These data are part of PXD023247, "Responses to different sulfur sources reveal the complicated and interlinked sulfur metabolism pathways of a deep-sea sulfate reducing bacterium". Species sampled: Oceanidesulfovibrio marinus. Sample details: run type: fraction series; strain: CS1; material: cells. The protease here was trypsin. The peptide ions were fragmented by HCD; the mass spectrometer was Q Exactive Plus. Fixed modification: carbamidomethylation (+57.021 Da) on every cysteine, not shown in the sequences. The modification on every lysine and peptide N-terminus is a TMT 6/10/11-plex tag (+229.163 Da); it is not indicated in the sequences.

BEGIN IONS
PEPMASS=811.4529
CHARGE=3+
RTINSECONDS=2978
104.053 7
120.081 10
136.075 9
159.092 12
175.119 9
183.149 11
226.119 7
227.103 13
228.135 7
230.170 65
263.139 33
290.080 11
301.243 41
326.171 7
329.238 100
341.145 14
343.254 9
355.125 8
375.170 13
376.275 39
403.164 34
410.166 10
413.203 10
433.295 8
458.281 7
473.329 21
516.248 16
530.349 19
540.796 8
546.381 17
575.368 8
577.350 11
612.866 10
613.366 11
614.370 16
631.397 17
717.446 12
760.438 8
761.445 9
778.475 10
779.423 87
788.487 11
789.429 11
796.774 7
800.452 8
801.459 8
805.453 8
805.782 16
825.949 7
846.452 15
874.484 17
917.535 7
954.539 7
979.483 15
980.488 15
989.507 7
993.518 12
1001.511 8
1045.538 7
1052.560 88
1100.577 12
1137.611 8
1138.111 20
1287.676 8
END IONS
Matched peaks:
* 376.28 = y1
* 473.33 = y2
* 530.35 = y3
* 631.40 = y4
* 760.44 = y5
* 825.95 = y14 2+
* 1052.56 = y18 2+
* 329.24 = b1
* 614.37 = y4-NH3
* 301.24 = a1
* 805.45 = precursor-H2O 3+
* 805.78 = precursor-NH3 3+
* 228.14 = int. AGV
* 230.17 = tag ion
Sequence: VPNIETLNLEAAGVETGPK + a sodium ion in place of a proton (+21.982 Da) (site open)
Match probability: 40%